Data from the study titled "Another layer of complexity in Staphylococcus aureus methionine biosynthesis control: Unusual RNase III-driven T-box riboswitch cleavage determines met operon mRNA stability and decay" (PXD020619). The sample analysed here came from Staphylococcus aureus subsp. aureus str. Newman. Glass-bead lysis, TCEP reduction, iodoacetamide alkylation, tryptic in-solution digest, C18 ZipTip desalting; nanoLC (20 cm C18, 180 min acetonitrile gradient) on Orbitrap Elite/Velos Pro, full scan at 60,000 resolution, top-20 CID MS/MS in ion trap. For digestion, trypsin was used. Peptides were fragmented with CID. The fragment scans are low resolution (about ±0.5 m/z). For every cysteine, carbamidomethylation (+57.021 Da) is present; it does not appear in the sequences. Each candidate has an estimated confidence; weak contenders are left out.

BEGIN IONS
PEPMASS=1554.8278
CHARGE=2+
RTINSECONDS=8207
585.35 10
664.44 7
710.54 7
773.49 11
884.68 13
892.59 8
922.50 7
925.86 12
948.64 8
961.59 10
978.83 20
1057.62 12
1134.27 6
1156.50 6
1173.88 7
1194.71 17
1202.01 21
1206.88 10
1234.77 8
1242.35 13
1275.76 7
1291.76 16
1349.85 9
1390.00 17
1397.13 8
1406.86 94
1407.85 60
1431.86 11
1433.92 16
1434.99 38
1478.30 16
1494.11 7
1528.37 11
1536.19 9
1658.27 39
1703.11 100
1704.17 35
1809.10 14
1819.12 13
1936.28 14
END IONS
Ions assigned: y10 (1173.88); y12 (1433.92); y15 (1703.11); y23²⁺ (1242.35); b10 (978.83); b13 (1291.76); b14 (1406.86); b19 (1936.28); b10-NH3 (961.59); b14 M+1 (1407.85); y15 M+1 (1704.17)
Peptide call: NVLGLEGAHSAELDPATPYPIIDLLPEQK[+8.0142]
Confidence: 0.60
Observed mass: 3107.641 Da